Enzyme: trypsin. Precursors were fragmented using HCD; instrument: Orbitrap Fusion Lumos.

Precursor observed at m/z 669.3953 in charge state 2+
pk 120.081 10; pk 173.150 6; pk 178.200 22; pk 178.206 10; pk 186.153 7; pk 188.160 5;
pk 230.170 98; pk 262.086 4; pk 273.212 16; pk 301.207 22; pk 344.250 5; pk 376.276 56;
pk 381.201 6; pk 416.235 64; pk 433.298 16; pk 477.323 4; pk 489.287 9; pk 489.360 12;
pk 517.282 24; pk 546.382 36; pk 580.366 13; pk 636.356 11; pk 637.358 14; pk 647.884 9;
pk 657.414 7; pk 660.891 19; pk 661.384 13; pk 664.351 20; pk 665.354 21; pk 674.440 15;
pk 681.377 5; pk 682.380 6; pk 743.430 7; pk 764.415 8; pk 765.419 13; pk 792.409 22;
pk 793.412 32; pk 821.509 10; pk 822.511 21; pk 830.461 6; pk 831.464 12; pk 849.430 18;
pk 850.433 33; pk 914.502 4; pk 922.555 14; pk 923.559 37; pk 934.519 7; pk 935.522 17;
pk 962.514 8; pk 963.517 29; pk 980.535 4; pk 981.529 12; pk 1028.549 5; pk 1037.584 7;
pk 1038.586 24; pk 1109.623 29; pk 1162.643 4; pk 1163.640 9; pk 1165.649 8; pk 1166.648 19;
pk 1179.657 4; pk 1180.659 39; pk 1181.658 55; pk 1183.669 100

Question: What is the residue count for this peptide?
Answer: 8 residues in total.

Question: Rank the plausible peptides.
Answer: [TMT6plex]-ADTFQGLK[TMT6plex] 0.99

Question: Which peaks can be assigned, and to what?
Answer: immonium F 120.081, cleaved tag 230.170, a1 273.212, b1 301.207, y1 376.276, b2 416.235, a3 489.287, y2 489.360, b3 517.282, y3 546.382, a4 636.356, y4-NH3 657.414, b4 664.351, y4 674.440, a5 764.415, b5 792.409, y5 821.509, b6 849.430, y6 922.555, a7 934.519, b7 962.514, y7 1037.584

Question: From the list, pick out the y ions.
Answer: y1, y2, y3, y4, y5, y6 and y7.